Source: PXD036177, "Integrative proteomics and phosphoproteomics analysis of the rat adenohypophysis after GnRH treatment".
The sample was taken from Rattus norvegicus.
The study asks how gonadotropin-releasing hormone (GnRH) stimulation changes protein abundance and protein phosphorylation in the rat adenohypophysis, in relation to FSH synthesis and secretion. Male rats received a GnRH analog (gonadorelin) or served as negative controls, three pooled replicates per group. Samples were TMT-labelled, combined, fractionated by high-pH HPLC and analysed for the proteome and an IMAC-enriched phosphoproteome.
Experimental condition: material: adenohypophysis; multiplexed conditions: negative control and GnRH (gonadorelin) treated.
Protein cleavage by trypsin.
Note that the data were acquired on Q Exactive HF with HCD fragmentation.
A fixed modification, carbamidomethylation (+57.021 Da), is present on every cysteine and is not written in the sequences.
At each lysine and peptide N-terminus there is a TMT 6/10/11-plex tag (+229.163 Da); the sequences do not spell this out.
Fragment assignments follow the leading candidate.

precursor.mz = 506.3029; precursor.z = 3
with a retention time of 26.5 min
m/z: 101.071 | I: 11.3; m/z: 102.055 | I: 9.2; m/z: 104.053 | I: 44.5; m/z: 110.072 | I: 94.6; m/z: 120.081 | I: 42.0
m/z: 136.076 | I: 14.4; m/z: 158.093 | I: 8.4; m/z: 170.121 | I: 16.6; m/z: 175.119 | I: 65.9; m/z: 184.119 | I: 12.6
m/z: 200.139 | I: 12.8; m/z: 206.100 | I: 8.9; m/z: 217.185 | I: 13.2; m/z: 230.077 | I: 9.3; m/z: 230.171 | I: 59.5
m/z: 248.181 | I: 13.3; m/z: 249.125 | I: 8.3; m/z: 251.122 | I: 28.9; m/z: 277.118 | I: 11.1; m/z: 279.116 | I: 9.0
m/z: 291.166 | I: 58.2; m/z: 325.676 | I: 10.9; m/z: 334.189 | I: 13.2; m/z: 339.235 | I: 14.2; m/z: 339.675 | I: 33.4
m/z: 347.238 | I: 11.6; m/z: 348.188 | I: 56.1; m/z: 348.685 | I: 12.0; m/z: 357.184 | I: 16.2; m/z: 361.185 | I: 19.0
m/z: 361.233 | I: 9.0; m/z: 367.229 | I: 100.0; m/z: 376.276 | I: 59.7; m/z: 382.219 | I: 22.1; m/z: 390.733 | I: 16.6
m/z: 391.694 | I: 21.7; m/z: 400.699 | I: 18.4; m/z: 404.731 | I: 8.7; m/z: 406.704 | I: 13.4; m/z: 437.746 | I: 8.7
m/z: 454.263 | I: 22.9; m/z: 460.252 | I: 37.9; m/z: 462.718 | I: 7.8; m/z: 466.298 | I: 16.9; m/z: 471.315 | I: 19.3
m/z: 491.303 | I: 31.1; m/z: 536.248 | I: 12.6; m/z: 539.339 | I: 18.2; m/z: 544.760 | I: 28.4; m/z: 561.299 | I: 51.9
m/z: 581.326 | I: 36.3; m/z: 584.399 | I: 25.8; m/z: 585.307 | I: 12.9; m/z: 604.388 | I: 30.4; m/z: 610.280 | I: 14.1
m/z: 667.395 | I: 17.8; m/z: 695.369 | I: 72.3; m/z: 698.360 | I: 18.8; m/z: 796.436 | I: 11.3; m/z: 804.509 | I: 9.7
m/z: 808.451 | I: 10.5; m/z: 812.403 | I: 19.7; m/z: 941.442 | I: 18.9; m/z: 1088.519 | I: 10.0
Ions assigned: 101.071 [immonium Q], 102.055 [immonium E], 110.072 [immonium H], 136.076 [immonium Y], 230.171 [tag ion], 361.233 [b4++], 376.276 [y1], 471.315 [b2], 539.339 [y2], 584.399 [b3], 667.395 [y3], 796.436 [y4]
Possible sequences:
1. LQLHEQYK	secure
PTMs: only the fixed ones; Calculated mass: 1515.8815 Da; From protein: Neutral sphingomyelinase activation associated factor (Nsmaf, A0ABK0KZI8); Protein positions: 729-736; Taxon: Rattus norvegicus; Precursor neutral mass: 1515.887 Da